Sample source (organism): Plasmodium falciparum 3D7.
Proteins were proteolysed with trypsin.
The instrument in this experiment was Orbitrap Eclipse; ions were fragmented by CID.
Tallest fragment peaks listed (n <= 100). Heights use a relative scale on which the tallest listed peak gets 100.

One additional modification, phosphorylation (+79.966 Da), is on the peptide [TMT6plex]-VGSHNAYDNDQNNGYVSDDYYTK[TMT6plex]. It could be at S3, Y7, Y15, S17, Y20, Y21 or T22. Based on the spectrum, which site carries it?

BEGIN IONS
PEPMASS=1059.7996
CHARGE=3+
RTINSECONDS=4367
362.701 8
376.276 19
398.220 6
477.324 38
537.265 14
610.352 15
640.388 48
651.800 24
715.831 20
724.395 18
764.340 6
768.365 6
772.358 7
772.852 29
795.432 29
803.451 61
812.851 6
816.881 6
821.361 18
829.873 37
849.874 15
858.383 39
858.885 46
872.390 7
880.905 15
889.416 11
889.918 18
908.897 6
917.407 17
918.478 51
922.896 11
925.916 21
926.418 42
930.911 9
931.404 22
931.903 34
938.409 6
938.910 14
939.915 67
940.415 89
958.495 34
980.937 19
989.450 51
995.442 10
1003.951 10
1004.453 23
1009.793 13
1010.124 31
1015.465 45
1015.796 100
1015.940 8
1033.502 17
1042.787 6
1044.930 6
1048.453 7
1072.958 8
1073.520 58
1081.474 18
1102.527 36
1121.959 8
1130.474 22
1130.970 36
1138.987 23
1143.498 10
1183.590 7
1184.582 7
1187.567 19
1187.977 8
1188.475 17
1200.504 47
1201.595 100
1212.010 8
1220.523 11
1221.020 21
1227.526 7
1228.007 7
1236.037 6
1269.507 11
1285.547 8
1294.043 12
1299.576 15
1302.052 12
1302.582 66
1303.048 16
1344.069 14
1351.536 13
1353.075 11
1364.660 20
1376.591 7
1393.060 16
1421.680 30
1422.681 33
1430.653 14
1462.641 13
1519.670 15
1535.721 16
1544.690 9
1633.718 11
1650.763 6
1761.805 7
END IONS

The location is S17: [TMT6plex]-VGSHNAYDNDQNNGYVS[Phospho]DDYYTK[TMT6plex]. The signal assigned to b15++ at 939.915, b16++ at 989.450 and y7 at 1200.504 is compatible with S17 and not with Y15. Judged by y4 at 803.451, y5 at 918.478 and y6 at 1033.502, the fit is to S17 and not to Y20. The site that agrees with y3 at 640.388, y4 at 803.451 and y5 at 918.478 is S17 and not Y21.

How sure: very high, 99%
Labelled peaks: b5++ (362.70), y1 (376.28), b6++ (398.22), y2 (477.32), b8++ (537.27), b4 (610.35), y3 (640.39), b10++ (651.80), b11++ (715.83), b5 (724.40), b12-NH3++ (764.34), y11-H3PO4++ (768.37), b12++ (772.85), b6 (795.43), y4 (803.45), b13-NH3++ (821.36), b13++ (829.87), b14-NH3++ (849.87), b14++ (858.38), b14++ isotope (858.89), y13-H3PO4++ (889.42), y13-H3PO4++ isotope (889.92), y5 (918.48), b15-H2O++ (930.91), b15-NH3++ (931.40), b15-NH3++ isotope (931.90), y13++ (938.41), b15++ (939.92), b15++ isotope (940.42), b7 (958.50), b16-NH3++ (980.94), b16++ (989.45), y15-H3PO4++ (1003.95), y15-H3PO4++ isotope (1004.45), y6 (1033.50), b17++ (1072.96), b8 (1073.52), b18-H3PO4++ (1081.47), y7-H3PO4 (1102.53), b18-NH3++ (1121.96), b19-H3PO4++ (1138.99), b9 (1187.57), b19++ (1187.98), b19++ isotope (1188.48), y7 (1200.50), y8-H3PO4 (1201.60), b20-H3PO4++ (1220.52), b20-H3PO4++ isotope (1221.02), b20++ (1269.51), y8 (1299.58), b21-H3PO4++ (1302.05), b10 (1302.58), y9-H3PO4 (1364.66), b22-NH3++ (1393.06), y10-H3PO4 (1421.68), y10-H3PO4 isotope (1422.68), b11 (1430.65), y9 (1462.64), y10 (1519.67), y11-H3PO4 (1535.72), b12 (1544.69)